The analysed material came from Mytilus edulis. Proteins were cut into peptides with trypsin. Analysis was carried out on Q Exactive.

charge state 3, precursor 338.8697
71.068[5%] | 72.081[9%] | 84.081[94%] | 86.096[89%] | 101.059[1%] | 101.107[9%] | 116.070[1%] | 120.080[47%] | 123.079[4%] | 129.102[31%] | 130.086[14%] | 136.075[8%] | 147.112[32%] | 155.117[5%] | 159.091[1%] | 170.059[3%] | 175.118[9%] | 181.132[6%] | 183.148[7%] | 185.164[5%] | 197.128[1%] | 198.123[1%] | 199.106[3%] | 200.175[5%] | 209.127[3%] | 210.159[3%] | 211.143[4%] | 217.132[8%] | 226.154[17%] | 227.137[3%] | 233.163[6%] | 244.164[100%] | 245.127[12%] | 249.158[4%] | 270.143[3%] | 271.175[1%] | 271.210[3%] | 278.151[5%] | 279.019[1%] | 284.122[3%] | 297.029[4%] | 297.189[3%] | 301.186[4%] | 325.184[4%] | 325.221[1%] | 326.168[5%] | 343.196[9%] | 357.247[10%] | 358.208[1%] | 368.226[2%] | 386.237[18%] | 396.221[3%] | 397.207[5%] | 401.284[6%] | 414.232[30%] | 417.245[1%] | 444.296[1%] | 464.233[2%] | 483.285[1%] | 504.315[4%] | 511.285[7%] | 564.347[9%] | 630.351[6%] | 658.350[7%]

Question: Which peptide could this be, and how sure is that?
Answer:
* KVDAPFIPK (confidence 0.99)

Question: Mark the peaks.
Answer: 147.112 y1; 244.164 y2; 357.247 y3; 504.315 y4; 301.186 y5(2+); 343.196 b3; 414.232 b4; 511.285 b5; 658.350 b6; 129.102 y1-18; 130.086 y1-17; 226.154 y2-18; 227.137 y2-17; 210.159 b2-18; 211.143 b2-17; 325.184 b3-18; 326.168 b3-17; 396.221 b4-18; 397.207 b4-17; 199.106 b4-17(2+); 101.107 a1; 200.175 a2; 386.237 a4; 217.132 int. PF-28; 245.127 int. PF; 284.122 int. DAP; 358.208 int. PFI; 72.081 imm(V); 84.081 imm(K-17); 86.096 imm(L/I); 120.080 imm(F)